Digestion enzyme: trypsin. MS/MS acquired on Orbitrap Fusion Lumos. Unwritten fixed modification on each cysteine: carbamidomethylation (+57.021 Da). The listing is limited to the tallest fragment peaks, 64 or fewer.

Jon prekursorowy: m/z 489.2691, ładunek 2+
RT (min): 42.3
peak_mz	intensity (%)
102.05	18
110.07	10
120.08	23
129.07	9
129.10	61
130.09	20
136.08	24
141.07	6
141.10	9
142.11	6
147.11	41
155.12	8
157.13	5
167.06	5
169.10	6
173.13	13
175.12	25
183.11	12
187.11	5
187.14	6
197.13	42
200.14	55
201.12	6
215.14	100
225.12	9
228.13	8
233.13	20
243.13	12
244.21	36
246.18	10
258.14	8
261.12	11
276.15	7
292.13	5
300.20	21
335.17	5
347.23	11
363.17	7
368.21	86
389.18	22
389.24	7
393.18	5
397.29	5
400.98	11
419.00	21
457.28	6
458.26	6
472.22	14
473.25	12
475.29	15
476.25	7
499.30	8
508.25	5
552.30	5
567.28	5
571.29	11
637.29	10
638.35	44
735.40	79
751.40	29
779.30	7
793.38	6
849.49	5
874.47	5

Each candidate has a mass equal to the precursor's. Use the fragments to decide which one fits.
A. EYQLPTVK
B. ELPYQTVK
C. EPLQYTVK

B, peptide ELPYQTVK. b and y ion matches: 3 for A, 8 for B and 4 for C.

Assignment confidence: very high, 99%
Peak identities: 102.05 [a1], 129.10 [y1-18], 130.09 [y1-17], 136.08 [Y immonium], 147.11 [y1], 173.13 [int. TV-28], 183.11 [int. TV-18], 201.12 [int. TV], 215.14 [a2], 225.12 [b2-18], 233.13 [int. PY-28], 243.13 [b2], 246.18 [y2], 261.12 [int. PY], 292.13 [int. YQ], 347.23 [y3], 368.21 [y6^2+], 389.18 [int. PYQ], 393.18 [int. YQT], 457.28 [y4-18], 458.26 [y4-17], 475.29 [y4], 638.35 [y5], 735.40 [y6]